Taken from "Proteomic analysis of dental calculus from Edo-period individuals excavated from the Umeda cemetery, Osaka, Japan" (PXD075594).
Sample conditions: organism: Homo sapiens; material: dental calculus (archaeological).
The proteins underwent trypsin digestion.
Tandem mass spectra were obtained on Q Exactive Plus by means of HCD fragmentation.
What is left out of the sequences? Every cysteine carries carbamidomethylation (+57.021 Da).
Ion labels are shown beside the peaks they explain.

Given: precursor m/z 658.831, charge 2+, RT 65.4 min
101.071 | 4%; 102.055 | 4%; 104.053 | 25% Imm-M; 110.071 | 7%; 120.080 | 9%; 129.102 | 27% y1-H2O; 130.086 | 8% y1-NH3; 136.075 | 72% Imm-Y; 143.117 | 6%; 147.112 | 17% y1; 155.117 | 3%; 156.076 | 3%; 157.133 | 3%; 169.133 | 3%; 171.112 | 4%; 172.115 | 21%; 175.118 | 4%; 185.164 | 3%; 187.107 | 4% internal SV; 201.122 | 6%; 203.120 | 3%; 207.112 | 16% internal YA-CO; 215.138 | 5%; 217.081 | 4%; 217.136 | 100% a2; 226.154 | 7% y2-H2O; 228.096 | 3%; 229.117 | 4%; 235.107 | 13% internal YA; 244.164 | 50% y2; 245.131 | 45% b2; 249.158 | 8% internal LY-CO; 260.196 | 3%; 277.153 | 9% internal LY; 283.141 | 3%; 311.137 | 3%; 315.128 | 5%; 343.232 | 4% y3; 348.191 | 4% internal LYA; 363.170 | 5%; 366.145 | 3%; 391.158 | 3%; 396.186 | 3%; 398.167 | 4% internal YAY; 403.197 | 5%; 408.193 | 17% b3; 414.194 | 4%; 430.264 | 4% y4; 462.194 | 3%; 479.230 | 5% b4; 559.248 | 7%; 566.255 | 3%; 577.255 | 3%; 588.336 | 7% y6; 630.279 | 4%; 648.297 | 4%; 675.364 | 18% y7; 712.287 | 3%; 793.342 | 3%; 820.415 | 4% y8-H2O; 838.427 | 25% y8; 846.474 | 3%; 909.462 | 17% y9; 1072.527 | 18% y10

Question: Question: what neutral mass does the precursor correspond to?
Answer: 1315.647 Da, from (m/z − 1.00728) × 2.

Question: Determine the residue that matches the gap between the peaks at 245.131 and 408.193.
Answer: Gap: 163.062 | Match: tyrosine (Y) | Residue mass: 163.063

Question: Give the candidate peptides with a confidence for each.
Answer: {"MLYAYSSASVPK": "very high"}

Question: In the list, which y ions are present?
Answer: y1, y2, y3, y4, y6, y7, y8, y9 and y10.

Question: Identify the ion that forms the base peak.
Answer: The ion a2 gives the peak at m/z 217.136; it corresponds to the first 2 residues (ML), charge 1+, minus CO.

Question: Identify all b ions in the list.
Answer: b2, b3 and b4.

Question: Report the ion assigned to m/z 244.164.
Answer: The peak at m/z 244.164 is the ion y2, which here means the last 2 residues (PK), charge 1+.